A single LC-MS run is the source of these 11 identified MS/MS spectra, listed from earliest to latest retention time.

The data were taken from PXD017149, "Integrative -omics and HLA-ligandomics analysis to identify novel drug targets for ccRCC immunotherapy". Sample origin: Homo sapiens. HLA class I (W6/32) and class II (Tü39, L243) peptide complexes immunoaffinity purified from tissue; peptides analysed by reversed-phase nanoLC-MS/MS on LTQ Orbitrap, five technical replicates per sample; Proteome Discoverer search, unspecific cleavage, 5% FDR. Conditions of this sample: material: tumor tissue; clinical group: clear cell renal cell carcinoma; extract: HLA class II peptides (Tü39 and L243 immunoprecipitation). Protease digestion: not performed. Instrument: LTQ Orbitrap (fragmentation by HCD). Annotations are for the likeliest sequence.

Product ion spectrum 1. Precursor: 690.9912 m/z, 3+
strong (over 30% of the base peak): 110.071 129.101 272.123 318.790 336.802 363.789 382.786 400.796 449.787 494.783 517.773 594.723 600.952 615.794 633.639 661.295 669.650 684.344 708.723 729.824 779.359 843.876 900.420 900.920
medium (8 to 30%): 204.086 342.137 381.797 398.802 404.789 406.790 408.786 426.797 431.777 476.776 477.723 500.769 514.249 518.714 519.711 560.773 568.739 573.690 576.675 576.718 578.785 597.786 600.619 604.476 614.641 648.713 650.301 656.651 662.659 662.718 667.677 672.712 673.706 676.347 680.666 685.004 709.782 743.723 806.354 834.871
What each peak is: Imm-H at 110.071, b3 at 272.123, y3 at 342.137, b5 at 514.249, y9^2 at 568.739, y15^3 at 600.619, y15^3+i at 600.952, y16^3 at 633.639, y11^2 at 661.295, y12^2 at 729.824, y13^2 at 779.359, y14-H2O^2 at 834.871, y14^2 at 843.876, y15^2 at 900.420, y15^2+i at 900.920
Possible identities:
1. GDVIEVHGKHEERQDEHG [0.90]
Precursor error: +0.1 ppm; Backbone bonds with an ion: 8 of 17; Order taken from the database: G1-D2, G8-K9, H10-D15, E16-G18

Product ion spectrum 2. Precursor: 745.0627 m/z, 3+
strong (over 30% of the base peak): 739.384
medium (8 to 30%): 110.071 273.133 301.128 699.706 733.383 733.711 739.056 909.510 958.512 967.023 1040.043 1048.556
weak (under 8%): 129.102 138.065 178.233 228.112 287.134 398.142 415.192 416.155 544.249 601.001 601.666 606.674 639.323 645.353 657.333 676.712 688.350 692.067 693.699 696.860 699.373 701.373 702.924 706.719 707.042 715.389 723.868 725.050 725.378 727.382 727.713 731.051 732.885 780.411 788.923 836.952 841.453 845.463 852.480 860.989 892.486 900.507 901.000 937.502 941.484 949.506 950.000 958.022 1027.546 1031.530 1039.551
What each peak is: Imm-H at 110.071, a2 at 273.133, y3 at 287.134, b2 at 301.128, b3-H2O at 398.142, y4 at 415.192, b3 at 416.155, b4 at 544.249, y16^3 at 606.674, b5-H2O at 639.323, b5 at 657.333, y12-NH3^2 at 688.350, y12^2 at 696.860, y18^3 at 699.373, y18^3+i at 699.706, y13-NH3^2 at 723.868, prec-H2O^3 at 739.056, prec-NH3^3 at 739.384, y14-NH3^2 at 780.411, y14^2 at 788.923, y15-NH3^2 at 836.952, b7 at 841.453, y15^2 at 845.463, b14^2 at 852.480, y16-H2O^2 at 900.507, y16^2 at 909.510, y17-H2O^2 at 958.022, y17-NH3^2 at 958.512, y17^2 at 967.023, y18-H2O^2 at 1039.551, y18-NH3^2 at 1040.043, y18^2 at 1048.556
Possible identities:
1. HYDKILAHSRIRGRDQGPN [0.99]
Precursor error: +1.7 ppm; Backbone bonds with an ion: 9 of 18; Order taken from the database: L6-A7, H8-R14, G17-N19

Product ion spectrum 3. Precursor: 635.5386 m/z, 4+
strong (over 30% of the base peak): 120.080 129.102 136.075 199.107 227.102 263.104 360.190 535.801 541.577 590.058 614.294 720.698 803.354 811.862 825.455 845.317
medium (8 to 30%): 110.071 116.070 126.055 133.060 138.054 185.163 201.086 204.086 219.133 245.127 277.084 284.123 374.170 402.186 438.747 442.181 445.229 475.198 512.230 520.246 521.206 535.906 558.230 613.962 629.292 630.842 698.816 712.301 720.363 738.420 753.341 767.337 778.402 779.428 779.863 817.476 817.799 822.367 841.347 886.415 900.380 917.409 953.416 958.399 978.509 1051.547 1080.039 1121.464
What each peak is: Imm-H at 110.071, Imm-F at 120.080, Imm-Y at 136.075, y2-H2O at 201.086, internal EPG at 284.123, internal PEF at 374.170, internal PGVHE at 520.246, y14^3 at 541.577, y12^2 at 698.816, y14-CH4SO^2 at 779.863, y14-NH3^2 at 803.354, y14^2 at 811.862, y8 at 845.317, b9-NH3 at 900.380, b9 at 917.409, y17^2 at 953.416, y9 at 958.399, y10 at 1121.464
Possible identities:
1. NPGVHEPGEPEFKYIGNM[Oxidation]HGNEA [0.90]
Precursor error: +0.8 ppm; Backbone bonds with an ion: 6 of 22; Order taken from the database: N1-E6, P7-E9, P10-E11, F12-K13, G16-A23

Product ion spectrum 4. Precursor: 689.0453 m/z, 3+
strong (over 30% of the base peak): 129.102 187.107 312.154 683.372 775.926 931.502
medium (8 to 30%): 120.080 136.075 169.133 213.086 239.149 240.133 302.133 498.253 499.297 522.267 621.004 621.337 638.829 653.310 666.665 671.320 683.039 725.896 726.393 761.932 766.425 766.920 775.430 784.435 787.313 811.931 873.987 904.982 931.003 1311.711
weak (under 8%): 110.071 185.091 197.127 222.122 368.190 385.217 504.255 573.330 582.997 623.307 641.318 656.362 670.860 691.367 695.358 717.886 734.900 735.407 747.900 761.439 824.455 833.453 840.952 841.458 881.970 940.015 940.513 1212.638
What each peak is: b2-H2O^2 at 120.080, internal VP-CO at 169.133, internal DP-CO at 185.091, y2 at 187.107, internal VP at 197.127, internal DP at 213.086, b2-H2O at 239.149, b2-NH3 at 240.133, y3 at 302.133, internal PVD at 312.154, b3-NH3 at 368.190, b3 at 385.217, y5 at 498.253, b11^2 at 670.860, prec-H2O^3 at 683.039, prec-NH3^3 at 683.372, y13^2 at 691.367, b12-H2O^2 at 725.896, b12-NH3^2 at 726.393, b12^2 at 734.900, b12^2+i at 735.407, b13-H2O^2 at 775.430, b13-NH3^2 at 775.926, b13^2 at 784.435, b14-NH3^2 at 824.455, y15^2 at 840.952, y15^2+i at 841.458, b15-NH3^2 at 873.987, y16^2 at 904.982, b16-H2O^2 at 931.003, b16-NH3^2 at 931.502, b16^2 at 940.015, b16^2+i at 940.513
Possible identities:
1. QKQIWRIEGSNKVPVDPA [0.90]
Precursor error: +1.2 ppm; Backbone bonds with an ion: 8 of 17; Order taken from the database: Q1-K2, I4-W5, R6-N11, P14-V15, P17-A18

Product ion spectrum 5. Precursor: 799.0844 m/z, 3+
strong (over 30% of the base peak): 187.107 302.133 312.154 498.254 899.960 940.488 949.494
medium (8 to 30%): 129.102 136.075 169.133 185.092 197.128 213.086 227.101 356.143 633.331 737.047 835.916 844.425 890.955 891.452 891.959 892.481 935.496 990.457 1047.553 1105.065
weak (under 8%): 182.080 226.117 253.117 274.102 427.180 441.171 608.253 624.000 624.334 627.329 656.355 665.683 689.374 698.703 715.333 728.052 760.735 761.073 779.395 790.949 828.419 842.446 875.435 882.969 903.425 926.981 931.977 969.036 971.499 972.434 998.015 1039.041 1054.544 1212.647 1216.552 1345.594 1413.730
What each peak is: internal VP-CO at 169.133, internal DP-CO at 185.092, y2 at 187.107, internal VP at 197.128, internal DP at 213.086, b3 at 274.102, y3 at 302.133, internal PVD at 312.154, b5-H2O at 441.171, y5 at 498.254, b7 at 715.333, y21^3 at 760.735, y21^3+i at 761.073, b8 at 828.419, b15^2 at 835.916, b16-H2O^2 at 890.955, b16-NH3^2 at 891.452, b16-NH3^2+i at 891.959, b16^2 at 899.960, b17-H2O^2 at 940.488, b17^2 at 949.494, y17^2 at 969.036, b18^2 at 998.015, b19-NH3^2 at 1039.041, b19^2 at 1047.553, b20^2 at 1105.065
Possible identities:
1. DGTGQKQIWRIEGSNKVPVDPA [0.90]
Precursor error: +0.9 ppm; Backbone bonds with an ion: 11 of 21; Order taken from the database: G2-T3, G4-Q5, K6-Q7, W9-N15, P21-A22

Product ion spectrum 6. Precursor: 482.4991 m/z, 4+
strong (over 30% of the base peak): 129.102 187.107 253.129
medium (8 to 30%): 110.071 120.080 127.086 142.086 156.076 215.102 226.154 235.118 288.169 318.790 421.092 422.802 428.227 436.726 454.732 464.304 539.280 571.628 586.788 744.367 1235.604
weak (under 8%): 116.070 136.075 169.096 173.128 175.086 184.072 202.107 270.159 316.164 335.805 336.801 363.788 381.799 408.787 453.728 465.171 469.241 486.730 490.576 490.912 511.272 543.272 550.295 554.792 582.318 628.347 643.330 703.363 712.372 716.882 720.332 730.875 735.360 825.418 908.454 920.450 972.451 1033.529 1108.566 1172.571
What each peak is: Imm-Y at 136.075, b3-H2O^2 at 169.096, b2 at 226.154, y8^2 at 453.728, b4 at 469.241, b8^2 at 511.272, b9^2 at 554.792, b5 at 582.318, b9 at 1108.566
Possible identities:
1. KPENLLYYSLDEDSKI [0.90]
Precursor error: +2.6 ppm; Backbone bonds with an ion: 5 of 15; Order taken from the database: K1-P2, E3-N4, L6-Y8, L10-I16

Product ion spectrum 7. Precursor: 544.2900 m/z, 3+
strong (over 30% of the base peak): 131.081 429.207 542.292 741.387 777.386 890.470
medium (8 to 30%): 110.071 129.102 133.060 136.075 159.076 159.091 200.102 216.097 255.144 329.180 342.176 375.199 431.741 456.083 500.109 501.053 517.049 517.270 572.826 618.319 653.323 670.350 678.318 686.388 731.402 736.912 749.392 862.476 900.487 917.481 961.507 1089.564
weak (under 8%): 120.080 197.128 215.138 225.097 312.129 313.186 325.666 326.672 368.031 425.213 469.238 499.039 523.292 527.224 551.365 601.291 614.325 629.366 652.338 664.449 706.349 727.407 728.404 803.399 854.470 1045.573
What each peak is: Imm-H at 110.071, Imm-Y at 136.075, internal AQ at 200.102, internal SH at 225.097, y2 at 255.144, internal SSH at 312.129, internal IAQ at 313.186, y6-H2O^2 at 326.672, internal QIS at 329.180, y3 at 342.176, internal ISSH at 425.213, y4 at 429.207, y5 at 542.292, y6-H2O at 652.338, y6-NH3 at 653.323, y6 at 670.350, b6 at 678.318, y7 at 741.387, a7 at 749.392, b7 at 777.386, y8 at 854.470, a8 at 862.476, b8 at 890.470, b9 at 961.507, b10 at 1089.564
Possible identities:
1. YGTREAVIAQISSHV [0.99]
Precursor error: +0.4 ppm; Backbone bonds with an ion: 8 of 14; Order taken from the database: Y1-A6, H14-V15
Likely co-fragmented peptide: SATNIVKWITKQQN/3 at m/z 544.30, with y1 at 133.060, b2 at 159.076, y4 at 517.270, y5 at 618.319, y6 at 731.402, b8 at 900.487, y7 at 917.481, y8 at 1045.573

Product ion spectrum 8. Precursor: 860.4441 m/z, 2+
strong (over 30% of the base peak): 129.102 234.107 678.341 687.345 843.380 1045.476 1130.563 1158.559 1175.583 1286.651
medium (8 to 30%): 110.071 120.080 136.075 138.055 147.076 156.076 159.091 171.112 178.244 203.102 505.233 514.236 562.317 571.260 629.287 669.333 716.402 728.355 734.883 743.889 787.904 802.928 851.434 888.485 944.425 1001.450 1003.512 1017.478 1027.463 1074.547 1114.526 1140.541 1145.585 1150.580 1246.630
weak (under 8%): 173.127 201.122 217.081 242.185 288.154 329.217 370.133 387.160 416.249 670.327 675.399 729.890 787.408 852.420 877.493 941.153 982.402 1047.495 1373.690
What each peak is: y1 at 147.076, internal SL-CO at 173.127, internal SL at 201.122, internal TT at 203.102, y2-NH3 at 217.081, y2 at 234.107, internal LK at 242.185, internal SLS at 288.154, internal LKS at 329.217, b3-NH3 at 370.133, b3 at 387.160, internal KSLS at 416.249, b9-H2O^2 at 514.236, y5 at 562.317, b5 at 629.287, y6 at 675.399, b12-H2O^2 at 678.341, b12^2 at 687.345, b6 at 728.355, b13-H2O^2 at 734.883, b13^2 at 743.889, b14^2 at 787.408, b14^2+i at 787.904, y14^2 at 802.928, b7 at 843.380, prec-H2O^2 at 851.434, y8 at 877.493, b8 at 944.425, a9 at 1017.478, b9-H2O at 1027.463, b9 at 1045.476, a10 at 1130.563, b10-H2O at 1140.541, b10 at 1158.559, b11 at 1286.651, b12 at 1373.690
Possible identities:
1. DRDLEVDTTLKSLSQ [0.99]
Precursor error: +2.9 ppm; Backbone bonds with an ion: 12 of 14; Order taken from the database: R2-D3, L4-E5

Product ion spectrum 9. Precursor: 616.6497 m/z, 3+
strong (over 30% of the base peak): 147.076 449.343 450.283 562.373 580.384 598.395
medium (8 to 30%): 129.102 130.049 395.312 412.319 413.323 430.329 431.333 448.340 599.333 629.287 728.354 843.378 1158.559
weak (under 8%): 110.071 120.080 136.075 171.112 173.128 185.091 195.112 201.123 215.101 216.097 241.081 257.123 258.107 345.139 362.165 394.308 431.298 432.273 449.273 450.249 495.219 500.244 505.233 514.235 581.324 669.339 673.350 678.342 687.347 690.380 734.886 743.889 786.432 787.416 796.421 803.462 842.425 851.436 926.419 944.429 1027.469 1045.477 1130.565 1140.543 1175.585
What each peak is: y1-NH3 at 130.049, y1 at 147.076, y2-H2O at 257.123, y2-NH3 at 258.107, y3-NH3 at 345.139, y3 at 362.165, b4 at 500.244, b9-H2O^2 at 514.235, b5 at 629.287, y6-NH3 at 673.350, b12-H2O^2 at 678.342, b12^2 at 687.347, y6 at 690.380, b6 at 728.354, b13-H2O^2 at 734.886, b13^2 at 743.889, y7-NH3 at 786.432, y7 at 803.462, b15-H2O^2 at 842.425, b7 at 843.378, b15^2 at 851.436, b8-H2O at 926.419, b8 at 944.429, b9-H2O at 1027.469, b9 at 1045.477, a10 at 1130.565, b10-H2O at 1140.543, b10 at 1158.559
Possible identities:
1. DRDLEVDTTLKSLSQQ [0.99]
Precursor error: +0.0 ppm; Backbone bonds with an ion: 10 of 15; Order taken from the database: D1-L4, K11-S12, S14-Q15

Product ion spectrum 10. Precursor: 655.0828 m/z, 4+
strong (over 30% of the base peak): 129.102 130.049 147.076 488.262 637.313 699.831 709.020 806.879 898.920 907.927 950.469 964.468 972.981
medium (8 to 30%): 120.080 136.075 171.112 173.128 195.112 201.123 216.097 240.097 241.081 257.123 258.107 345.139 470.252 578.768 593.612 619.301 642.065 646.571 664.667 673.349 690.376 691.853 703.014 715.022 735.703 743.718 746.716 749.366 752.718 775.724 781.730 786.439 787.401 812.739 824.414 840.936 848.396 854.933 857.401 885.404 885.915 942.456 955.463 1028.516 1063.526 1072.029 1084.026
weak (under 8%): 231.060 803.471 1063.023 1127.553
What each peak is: y1-NH3 at 130.049, y1 at 147.076, internal SL-CO at 173.128, internal SL at 201.123, internal SQ at 216.097, b2 at 231.060, y2-H2O at 257.123, y2-NH3 at 258.107, y3-NH3 at 345.139, b10^2 at 578.768, y6-NH3 at 673.349, y6 at 690.376, b12^2 at 699.831, b19^3 at 715.022, b13^2 at 749.366, b20^3 at 752.718, b21^3 at 781.730, y7-NH3 at 786.439, b14^2 at 806.879, b22^3 at 824.414, b15-H2O^2 at 848.396, b15^2 at 857.401, b8 at 885.404, b16-H2O^2 at 898.920, b16^2 at 907.927, b17-H2O^2 at 955.463, b17^2 at 964.468, b18^2 at 1028.516, b19-H2O^2 at 1063.023, b19-NH3^2 at 1063.526, b19^2 at 1072.029
Possible identities:
1. DDANVVRDRDLEVDTTLKSLSQQ [0.99]
Precursor error: +1.1 ppm; Backbone bonds with an ion: 14 of 22; Order taken from the database: A3-D8, R9-D10, L11-E12

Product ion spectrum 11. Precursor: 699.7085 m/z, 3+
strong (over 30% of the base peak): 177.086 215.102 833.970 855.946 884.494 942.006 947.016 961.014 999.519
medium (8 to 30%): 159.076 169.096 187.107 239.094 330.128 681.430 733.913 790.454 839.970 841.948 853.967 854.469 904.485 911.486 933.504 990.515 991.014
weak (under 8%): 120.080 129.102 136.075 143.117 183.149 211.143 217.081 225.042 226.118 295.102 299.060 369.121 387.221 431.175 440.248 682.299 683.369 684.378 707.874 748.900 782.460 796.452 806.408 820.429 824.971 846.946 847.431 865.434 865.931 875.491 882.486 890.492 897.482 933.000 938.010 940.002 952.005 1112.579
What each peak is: y2-H2O at 159.076, internal AP at 169.096, y2 at 177.086, internal PI-CO at 183.149, a2 at 187.107, internal PI at 211.143, b2 at 215.102, internal DT at 217.081, internal PQ at 226.118, b3 at 330.128, y4 at 387.221, b4 at 431.175, y5-H2O at 440.248, y7 at 683.369, y12^2 at 684.378, b12^2 at 707.874, y13^2 at 733.913, y14^2 at 790.454, b14^2 at 820.429, y15-H2O^2 at 824.971, y15^2 at 833.970, b15-H2O^2 at 846.946, b15-NH3^2 at 847.431, b15^2 at 855.946, y16-H2O^2 at 875.491, y16^2 at 884.494, y17-H2O^2 at 933.000, y17-H2O^2+i at 933.504, y17^2 at 942.006, b17-H2O^2 at 952.005, b17^2 at 961.014, y18-H2O^2 at 990.515, y18-NH3^2 at 991.014, y18^2 at 999.519, y10 at 1112.579
Possible identities:
1. VDDTSIVVRWSRPQAPITG [0.99]
Precursor error: +1.1 ppm; Backbone bonds with an ion: 12 of 18; Order taken from the database: V8-R9, W10-R12, P13-Q14, P16-I17, T18-G19